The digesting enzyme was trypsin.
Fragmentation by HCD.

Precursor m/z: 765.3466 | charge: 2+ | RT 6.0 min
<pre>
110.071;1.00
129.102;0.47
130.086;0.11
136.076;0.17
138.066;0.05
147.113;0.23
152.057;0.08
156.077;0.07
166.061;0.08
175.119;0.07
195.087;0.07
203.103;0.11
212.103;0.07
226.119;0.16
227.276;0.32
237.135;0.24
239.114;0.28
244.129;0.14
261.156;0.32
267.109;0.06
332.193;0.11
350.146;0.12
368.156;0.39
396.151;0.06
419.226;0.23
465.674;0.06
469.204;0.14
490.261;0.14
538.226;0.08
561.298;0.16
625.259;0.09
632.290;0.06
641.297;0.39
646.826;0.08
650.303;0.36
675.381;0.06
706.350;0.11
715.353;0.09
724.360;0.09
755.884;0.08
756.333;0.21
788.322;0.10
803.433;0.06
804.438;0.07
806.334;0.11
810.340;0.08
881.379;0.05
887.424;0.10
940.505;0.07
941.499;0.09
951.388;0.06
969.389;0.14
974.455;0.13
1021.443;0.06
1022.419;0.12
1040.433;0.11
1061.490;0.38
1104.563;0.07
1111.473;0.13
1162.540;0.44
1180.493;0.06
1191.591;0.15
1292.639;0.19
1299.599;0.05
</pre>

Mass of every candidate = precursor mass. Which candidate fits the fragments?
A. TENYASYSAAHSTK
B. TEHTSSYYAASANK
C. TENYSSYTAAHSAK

Option B: TEHTSSYYAASANK. Count the b and y ions that match: 3 for A, 19 for B and 3 for C.

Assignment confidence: high, 99%
Assignments: {"imm(H)": 110.071, "y(1)-H2O": 129.102, "y(11)": 1162.540, "y(12)-H2O²⁺": 641.297, "b(3)": 368.156, "y(10)": 1061.490, "y(12)²⁺": 650.303, "y(2)": 261.156, "internal HT": 239.114, "y(1)": 147.113, "y(4)": 419.226, "parent-H2O²⁺": 756.333, "imm(Y)": 136.076, "y(6)": 561.298, "y(5)": 490.261, "b(4)": 469.204, "b(8)": 969.389, "y(2)-NH3": 244.129, "b(10)": 1111.473, "y(9)": 974.455, "b(9)-H2O": 1022.419, "b(3)-H2O": 350.146, "y(3)": 332.193, "b(9)": 1040.433, "b(7)": 806.334, "a(2)": 203.103, "y(7)-H2O": 706.350, "y(1)-NH3": 130.086, "b(7)-H2O": 788.322, "y(8)": 887.424, "y(7)": 724.360, "b(6)-H2O": 625.259, "b(5)-H2O": 538.226, "b(8)-H2O": 951.388, "internal EH": 267.109, "b(11)-H2O": 1180.493, "y(12)": 1299.599}